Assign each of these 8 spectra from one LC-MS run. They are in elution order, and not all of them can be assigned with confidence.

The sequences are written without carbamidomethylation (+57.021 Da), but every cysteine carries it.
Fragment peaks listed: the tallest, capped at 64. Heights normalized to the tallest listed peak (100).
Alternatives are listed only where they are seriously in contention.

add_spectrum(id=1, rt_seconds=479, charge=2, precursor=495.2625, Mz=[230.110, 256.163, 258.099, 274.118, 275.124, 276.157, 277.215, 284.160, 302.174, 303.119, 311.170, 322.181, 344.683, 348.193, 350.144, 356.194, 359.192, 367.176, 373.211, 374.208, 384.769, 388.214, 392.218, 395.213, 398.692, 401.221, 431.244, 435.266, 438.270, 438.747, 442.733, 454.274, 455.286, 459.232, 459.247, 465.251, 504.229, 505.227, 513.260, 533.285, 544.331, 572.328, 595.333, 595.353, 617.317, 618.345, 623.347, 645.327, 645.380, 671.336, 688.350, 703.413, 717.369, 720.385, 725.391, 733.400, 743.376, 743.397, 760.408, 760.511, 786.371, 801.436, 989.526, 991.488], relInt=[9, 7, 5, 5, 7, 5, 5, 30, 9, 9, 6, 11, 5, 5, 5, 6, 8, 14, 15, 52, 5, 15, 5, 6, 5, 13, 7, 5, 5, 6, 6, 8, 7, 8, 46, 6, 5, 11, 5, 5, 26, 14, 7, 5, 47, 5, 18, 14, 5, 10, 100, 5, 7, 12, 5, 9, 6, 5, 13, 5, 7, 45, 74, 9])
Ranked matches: unknown

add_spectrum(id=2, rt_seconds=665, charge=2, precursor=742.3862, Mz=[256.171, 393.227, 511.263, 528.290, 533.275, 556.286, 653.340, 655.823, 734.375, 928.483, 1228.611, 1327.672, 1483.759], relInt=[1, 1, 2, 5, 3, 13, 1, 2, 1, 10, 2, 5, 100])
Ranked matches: unassigned

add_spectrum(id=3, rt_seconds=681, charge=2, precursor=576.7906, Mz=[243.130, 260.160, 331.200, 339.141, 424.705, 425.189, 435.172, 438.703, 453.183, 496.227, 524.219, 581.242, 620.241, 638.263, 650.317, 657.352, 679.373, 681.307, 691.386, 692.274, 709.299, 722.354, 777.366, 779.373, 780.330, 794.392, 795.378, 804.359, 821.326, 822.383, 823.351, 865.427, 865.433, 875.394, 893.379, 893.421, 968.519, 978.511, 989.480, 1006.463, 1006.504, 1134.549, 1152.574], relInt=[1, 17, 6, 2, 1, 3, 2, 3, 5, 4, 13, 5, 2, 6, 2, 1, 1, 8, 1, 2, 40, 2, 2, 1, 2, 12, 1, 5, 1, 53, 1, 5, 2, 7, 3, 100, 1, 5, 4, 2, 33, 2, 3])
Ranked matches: unassigned

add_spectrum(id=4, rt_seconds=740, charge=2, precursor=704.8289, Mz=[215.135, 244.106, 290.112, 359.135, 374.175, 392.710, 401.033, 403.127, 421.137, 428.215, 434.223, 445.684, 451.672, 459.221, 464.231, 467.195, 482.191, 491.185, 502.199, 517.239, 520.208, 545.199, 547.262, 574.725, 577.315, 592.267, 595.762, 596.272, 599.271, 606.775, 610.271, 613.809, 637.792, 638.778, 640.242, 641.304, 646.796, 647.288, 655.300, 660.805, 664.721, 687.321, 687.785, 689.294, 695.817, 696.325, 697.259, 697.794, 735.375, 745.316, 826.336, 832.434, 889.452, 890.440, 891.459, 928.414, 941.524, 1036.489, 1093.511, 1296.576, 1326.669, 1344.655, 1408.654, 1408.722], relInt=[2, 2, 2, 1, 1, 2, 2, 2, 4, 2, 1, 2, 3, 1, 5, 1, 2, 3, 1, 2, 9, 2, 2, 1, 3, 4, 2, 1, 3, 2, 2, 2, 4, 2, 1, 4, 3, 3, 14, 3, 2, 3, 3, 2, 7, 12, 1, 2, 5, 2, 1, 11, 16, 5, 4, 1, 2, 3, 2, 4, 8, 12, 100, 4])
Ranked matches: unidentified

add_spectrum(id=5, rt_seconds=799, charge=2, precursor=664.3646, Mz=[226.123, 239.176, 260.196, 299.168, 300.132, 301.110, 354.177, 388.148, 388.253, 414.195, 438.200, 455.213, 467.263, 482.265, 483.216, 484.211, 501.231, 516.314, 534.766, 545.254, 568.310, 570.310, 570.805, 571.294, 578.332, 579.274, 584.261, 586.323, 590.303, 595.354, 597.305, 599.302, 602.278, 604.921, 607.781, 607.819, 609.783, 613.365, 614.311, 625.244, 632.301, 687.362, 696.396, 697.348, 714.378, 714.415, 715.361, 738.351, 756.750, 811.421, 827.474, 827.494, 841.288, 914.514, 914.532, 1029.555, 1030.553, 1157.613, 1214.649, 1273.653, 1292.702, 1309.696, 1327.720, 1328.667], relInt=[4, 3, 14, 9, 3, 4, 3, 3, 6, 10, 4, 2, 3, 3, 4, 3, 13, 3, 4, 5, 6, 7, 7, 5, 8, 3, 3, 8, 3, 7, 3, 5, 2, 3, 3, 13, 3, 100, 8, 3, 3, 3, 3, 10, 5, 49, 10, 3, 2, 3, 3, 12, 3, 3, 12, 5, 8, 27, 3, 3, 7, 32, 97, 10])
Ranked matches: unknown

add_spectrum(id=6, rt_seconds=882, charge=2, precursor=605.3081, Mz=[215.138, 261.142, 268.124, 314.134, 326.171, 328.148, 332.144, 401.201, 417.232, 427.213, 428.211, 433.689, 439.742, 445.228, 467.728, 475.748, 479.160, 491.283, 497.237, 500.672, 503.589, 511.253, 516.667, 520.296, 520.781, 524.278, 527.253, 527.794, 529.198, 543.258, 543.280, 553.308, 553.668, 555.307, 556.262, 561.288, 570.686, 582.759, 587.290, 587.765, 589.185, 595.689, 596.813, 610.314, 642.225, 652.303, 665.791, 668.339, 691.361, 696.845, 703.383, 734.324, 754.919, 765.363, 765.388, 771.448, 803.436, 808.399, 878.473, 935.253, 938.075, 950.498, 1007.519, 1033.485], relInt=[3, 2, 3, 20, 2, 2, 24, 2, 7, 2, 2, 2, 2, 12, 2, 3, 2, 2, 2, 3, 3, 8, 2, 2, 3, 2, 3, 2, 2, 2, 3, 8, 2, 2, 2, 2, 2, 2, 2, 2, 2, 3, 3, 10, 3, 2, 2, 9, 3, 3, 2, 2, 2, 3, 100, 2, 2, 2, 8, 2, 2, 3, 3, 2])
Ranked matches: no confident match

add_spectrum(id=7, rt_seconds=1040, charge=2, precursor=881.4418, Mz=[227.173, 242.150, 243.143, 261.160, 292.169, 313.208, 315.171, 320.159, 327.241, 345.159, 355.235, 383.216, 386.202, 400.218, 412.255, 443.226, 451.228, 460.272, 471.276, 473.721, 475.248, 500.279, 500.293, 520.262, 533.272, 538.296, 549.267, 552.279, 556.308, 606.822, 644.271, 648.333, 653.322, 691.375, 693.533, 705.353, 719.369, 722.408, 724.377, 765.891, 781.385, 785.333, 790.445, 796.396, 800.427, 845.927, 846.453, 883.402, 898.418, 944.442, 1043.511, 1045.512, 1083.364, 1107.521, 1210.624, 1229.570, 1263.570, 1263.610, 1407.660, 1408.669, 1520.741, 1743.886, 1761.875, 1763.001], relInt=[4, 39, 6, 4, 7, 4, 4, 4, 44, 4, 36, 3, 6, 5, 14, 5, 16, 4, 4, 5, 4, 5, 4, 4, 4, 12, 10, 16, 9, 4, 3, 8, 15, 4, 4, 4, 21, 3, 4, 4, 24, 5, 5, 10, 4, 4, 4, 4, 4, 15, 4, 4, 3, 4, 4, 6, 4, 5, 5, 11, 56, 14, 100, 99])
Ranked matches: unidentified

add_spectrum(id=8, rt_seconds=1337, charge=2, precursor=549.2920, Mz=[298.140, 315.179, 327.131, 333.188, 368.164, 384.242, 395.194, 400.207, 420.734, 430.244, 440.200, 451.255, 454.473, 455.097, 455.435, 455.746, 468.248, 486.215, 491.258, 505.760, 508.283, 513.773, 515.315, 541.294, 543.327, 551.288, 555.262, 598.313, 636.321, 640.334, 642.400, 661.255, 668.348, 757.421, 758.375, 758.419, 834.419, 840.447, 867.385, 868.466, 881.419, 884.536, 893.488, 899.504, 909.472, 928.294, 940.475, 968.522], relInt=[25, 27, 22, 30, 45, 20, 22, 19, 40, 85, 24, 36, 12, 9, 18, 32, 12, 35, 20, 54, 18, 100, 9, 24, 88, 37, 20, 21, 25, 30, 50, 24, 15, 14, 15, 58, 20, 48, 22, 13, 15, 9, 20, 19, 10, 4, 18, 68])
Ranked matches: no reliable match

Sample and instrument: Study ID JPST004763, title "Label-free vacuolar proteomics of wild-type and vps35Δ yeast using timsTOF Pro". Origin (species): Saccharomyces cerevisiae. Isolated vacuoles digested with the iST kit; label-free DDA-PASEF on a timsTOF Pro; searched against UniProt yeast with PEAKS Studio X at 1% FDR. Recorded for this sample: strain: BY4741; material: isolated vacuoles; genotype: wild type; time: stationary phase. The protease here was trypsin. For these measurements the instrument was timsTOF Pro.